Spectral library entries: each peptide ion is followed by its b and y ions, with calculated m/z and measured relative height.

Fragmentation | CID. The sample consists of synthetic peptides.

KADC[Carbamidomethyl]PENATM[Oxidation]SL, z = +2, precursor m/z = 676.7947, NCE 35
* 200.139 -> 6 <b2>
* 219.134 -> 148 <y2>
* 315.166 -> 78 <b3>
* 351.150 -> 1 <b6++>
* 366.169 -> 180 <y3>
* 408.171 -> 4 <b7++>
* 443.690 -> 7 <b8++>
* 467.217 -> 325 <y4>
* 475.197 -> 556 <b4>
* 494.214 -> 18 <b9++>
* 538.254 -> 180 <y5>
* 567.731 -> 540 <b10++>
* 572.250 -> 24 <b5>
* 611.247 -> 999 <b11++>
* 652.297 -> 232 <y6>
* 701.292 -> 305 <b6>
* 781.340 -> 19 <y7>
* 815.335 -> 307 <b7>
* 878.392 -> 618 <y8>
* 886.372 -> 634 <b8>
* 987.420 -> 480 <b9>
* 1038.423 -> 120 <y9>
* 1134.455 -> 645 <b10>
* 1153.450 -> 31 <y10>
* 1221.487 -> 16 <b11>
* 1224.487 -> 5 <y11>

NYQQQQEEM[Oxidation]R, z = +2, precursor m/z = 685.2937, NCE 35
* 278.114 -> 133 <b2>
* 322.154 -> 152 <y2>
* 406.172 -> 490 <b3>
* 418.682 -> 28 <y6++>
* 451.197 -> 474 <y3>
* 482.711 -> 19 <y7++>
* 534.231 -> 324 <b4>
* 546.741 -> 862 <y8++>
* 580.240 -> 680 <y4>
* 628.272 -> 537 <y9++>
* 662.289 -> 344 <b5>
* 708.298 -> 725 <y5>
* 790.348 -> 225 <b6>
* 836.357 -> 737 <y6>
* 919.390 -> 234 <b7>
* 964.415 -> 999 <y7>
* 1048.433 -> 126 <b8>
* 1092.474 -> 359 <y8>
* 1195.468 -> 97 <b9>

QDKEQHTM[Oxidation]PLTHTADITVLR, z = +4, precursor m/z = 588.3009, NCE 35
* 175.119 -> 34 <y1>
* 244.093 -> 34 <b2>
* 251.119 -> 5 <b4++>
* 256.121 -> 4 <b6+++>
* 288.203 -> 85 <y2>
* 289.803 -> 8 <b7+++>
* 301.205 -> 24 <y5++>
* 315.148 -> 15 <b5++>
* 372.188 -> 11 <b3>
* 376.212 -> 15 <y10+++>
* 383.678 -> 25 <b6++>
* 387.271 -> 116 <y3>
* 394.237 -> 20 <y7++>
* 434.201 -> 24 <b7++>
* 442.543 -> 35 <b11+++>
* 444.761 -> 244 <y8++>
* 446.258 -> 31 <y12+++>
* 488.230 -> 644 <b12+++>
* 488.319 -> 644 <y4>
* 495.269 -> 88 <y13+++>
* 501.230 -> 413 <b4>
* 507.719 -> 86 <b8++>
* 513.291 -> 112 <y9++>
* 521.912 -> 288 <b13+++>
* 528.952 -> 176 <y14+++>
* 556.245 -> 28 <b9++>
* 563.814 -> 999 <y10++>
* 601.403 -> 385 <y5>
* 612.788 -> 269 <b10++>
* 617.324 -> 401 <y16+++>
* 620.356 -> 30 <y11++>
* 621.628 -> 109 <b16+++>
* 655.311 -> 117 <b17+++>
* 660.339 -> 211 <y17+++>
* 663.311 -> 64 <b11++>
* 668.883 -> 365 <y12++>
* 688.334 -> 14 <b18+++>
* 703.037 -> 353 <y18+++>
* 716.430 -> 899 <y6>
* 726.028 -> 29 <b19+++>
* 731.841 -> 140 <b12++>
* 741.379 -> 44 <y19+++>
* 742.401 -> 172 <y13++>
* 766.348 -> 67 <b6>
* 782.365 -> 10 <b13++>
* 787.467 -> 572 <y7>
* 792.924 -> 110 <y14++>
* 861.454 -> 4 <y15++>
* 867.396 -> 19 <b7>
* 888.515 -> 259 <y8>
* 925.483 -> 2 <y16++>
* 982.463 -> 9 <b17++>
* 1014.431 -> 13 <b8>
* 1025.574 -> 2 <y9>
* 1126.621 -> 7 <y10>
* 1336.758 -> 3 <y12>

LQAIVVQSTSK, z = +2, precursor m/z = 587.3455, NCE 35
* 234.145 -> 22 <y2>
* 242.150 -> 337 <b2>
* 275.645 -> 2 <y5++>
* 313.187 -> 290 <b3>
* 325.179 -> 3 <y6++>
* 335.193 -> 35 <y3>
* 422.225 -> 141 <y4>
* 426.271 -> 185 <b4>
* 431.256 -> 4 <y8++>
* 466.774 -> 11 <y9++>
* 525.340 -> 158 <b5>
* 530.803 -> 68 <y10++>
* 550.283 -> 141 <y5>
* 624.408 -> 74 <b6>
* 649.352 -> 359 <y6>
* 748.420 -> 631 <y7>
* 752.466 -> 91 <b7>
* 839.499 -> 29 <b8>
* 861.504 -> 318 <y8>
* 932.541 -> 999 <y9>
* 940.546 -> 25 <b9>
* 1027.578 -> 20 <b10>
* 1060.600 -> 5 <y10>

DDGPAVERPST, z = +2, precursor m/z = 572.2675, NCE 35
* 207.098 -> 4 <y2>
* 231.061 -> 19 <b2>
* 288.083 -> 19 <b3>
* 295.151 -> 5 <y5++>
* 304.150 -> 158 <y3>
* 344.685 -> 1 <y6++>
* 380.203 -> 2 <y7++>
* 385.135 -> 16 <b4>
* 428.730 -> 362 <y8++>
* 456.173 -> 110 <b5>
* 457.241 -> 460 <y9++>
* 460.251 -> 298 <y4>
* 469.222 -> 12 <b9++>
* 512.738 -> 86 <b10++>
* 514.754 -> 18 <y10++>
* 555.241 -> 576 <b6>
* 589.294 -> 999 <y5>
* 684.284 -> 132 <b7>
* 688.362 -> 301 <y6>
* 759.400 -> 52 <y7>
* 840.385 -> 301 <b8>
* 856.452 -> 53 <y8>
* 913.474 -> 42 <y9>
* 937.437 -> 1 <b9>
* 1024.469 -> 11 <b10>
* 1028.501 -> 1 <y10>

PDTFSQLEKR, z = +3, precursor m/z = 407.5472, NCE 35
* 152.111 -> 47 <y2++>
* 175.119 -> 65 <y1>
* 213.087 -> 184 <b2>
* 216.632 -> 19 <y3++>
* 273.174 -> 59 <y4++>
* 303.214 -> 167 <y2>
* 314.135 -> 47 <b3>
* 337.203 -> 40 <y5++>
* 380.719 -> 101 <y6++>
* 432.257 -> 173 <y3>
* 454.253 -> 160 <y7++>
* 461.203 -> 49 <b4>
* 504.777 -> 999 <y8++>
* 545.341 -> 189 <y4>
* 548.235 -> 30 <b5>
* 562.291 -> 683 <y9++>
* 673.399 -> 37 <y5>
* 676.294 -> 56 <b6>
* 760.431 -> 41 <y6>
* 789.378 -> 5 <b7>
* 907.500 -> 1 <y7>
* 918.420 -> 25 <b8>

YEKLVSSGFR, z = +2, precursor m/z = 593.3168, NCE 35
* 175.119 -> 5 <y1>
* 277.140 -> 2 <y5++>
* 293.113 -> 77 <b2>
* 317.184 -> 1 <b5++>
* 322.187 -> 8 <y2>
* 360.700 -> 2 <b6++>
* 379.209 -> 50 <y3>
* 383.216 -> 2 <y7++>
* 404.216 -> 10 <b7++>
* 421.208 -> 108 <b3>
* 432.727 -> 2 <b8++>
* 447.264 -> 760 <y8++>
* 466.241 -> 104 <y4>
* 506.261 -> 21 <b9++>
* 511.785 -> 75 <y9++>
* 534.292 -> 406 <b4>
* 553.273 -> 642 <y5>
* 633.361 -> 211 <b5>
* 652.341 -> 999 <y6>
* 720.393 -> 42 <b6>
* 765.425 -> 785 <y7>
* 807.425 -> 22 <b7>
* 864.446 -> 6 <b8>
* 893.520 -> 214 <y8>
* 1011.515 -> 16 <b9>
* 1022.563 -> 9 <y9>

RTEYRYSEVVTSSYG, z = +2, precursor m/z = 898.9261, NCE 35
* 258.156 -> 32 <b2>
* 326.135 -> 249 <y3>
* 387.199 -> 398 <b3>
* 413.167 -> 132 <y4>
* 514.214 -> 97 <y5>
* 543.254 -> 590 <b8++>
* 550.262 -> 138 <b4>
* 592.788 -> 162 <b9++>
* 613.283 -> 77 <y6>
* 624.299 -> 140 <y11++>
* 642.323 -> 375 <b10++>
* 692.846 -> 173 <b11++>
* 706.363 -> 197 <b5>
* 712.351 -> 137 <y7>
* 736.362 -> 343 <b12++>
* 770.352 -> 288 <y13++>
* 779.878 -> 608 <b13++>
* 841.394 -> 57 <y8>
* 861.410 -> 426 <b14++>
* 869.426 -> 153 <b6>
* 928.426 -> 11 <y9>
* 956.458 -> 11 <b7>
* 1085.501 -> 96 <b8>
* 1091.489 -> 19 <y10>
* 1184.569 -> 26 <b9>
* 1247.590 -> 58 <y11>
* 1283.638 -> 50 <b10>
* 1384.686 -> 7 <b11>
* 1410.654 -> 999 <y12>
* 1539.696 -> 57 <y13>
* 1558.750 -> 9 <b13>
* 1640.744 -> 146 <y14>
* 1721.813 -> 8 <b14>